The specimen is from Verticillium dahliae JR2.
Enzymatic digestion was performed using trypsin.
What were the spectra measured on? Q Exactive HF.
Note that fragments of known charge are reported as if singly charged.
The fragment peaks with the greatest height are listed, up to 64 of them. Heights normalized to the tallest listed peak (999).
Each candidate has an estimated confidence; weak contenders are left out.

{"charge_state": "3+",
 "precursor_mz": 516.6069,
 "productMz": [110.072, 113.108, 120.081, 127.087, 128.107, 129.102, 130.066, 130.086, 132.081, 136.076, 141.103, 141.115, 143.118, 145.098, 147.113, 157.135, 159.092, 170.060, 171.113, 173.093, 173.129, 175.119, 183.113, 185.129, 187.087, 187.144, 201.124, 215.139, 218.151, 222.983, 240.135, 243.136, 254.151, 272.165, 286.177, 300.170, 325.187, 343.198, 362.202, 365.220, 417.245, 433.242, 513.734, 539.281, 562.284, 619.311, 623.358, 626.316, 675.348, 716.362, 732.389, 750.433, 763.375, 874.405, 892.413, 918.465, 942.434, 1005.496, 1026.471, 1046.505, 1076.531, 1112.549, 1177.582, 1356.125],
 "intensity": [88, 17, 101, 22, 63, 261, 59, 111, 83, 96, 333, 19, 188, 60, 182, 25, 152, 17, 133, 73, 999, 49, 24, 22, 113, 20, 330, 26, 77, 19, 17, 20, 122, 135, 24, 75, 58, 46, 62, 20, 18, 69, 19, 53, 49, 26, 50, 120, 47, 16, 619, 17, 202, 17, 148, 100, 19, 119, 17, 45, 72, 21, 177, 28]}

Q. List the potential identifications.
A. {"SLAVTALEHSSSFAK": 0.99}

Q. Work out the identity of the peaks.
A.
- imm. H, 110.07
- imm. F, 120.08
- y1-H2O, 129.10
- y1-NH3, 130.09
- int AV-CO, 143.12
- int TA-CO, 145.10
- y1, 147.11
- int LA-CO, 157.14
- int AV, 171.11
- int TA, 173.09
- a2, 173.13
- y3++, 183.11
- int LA, 185.13
- b2, 201.12
- int LE-CO, 215.14
- y2, 218.15
- int LE, 243.14
- b3-H2O, 254.15
- b3, 272.17
- int TAL, 286.18
- int AVTA, 343.20
- y3, 365.22
- y5, 539.28
- y6, 626.32
- y7, 763.38
- y8-H2O, 874.41
- y8, 892.41
- y9, 1005.50
- y10, 1076.53
- y11, 1177.58

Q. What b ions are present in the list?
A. b2 and b3.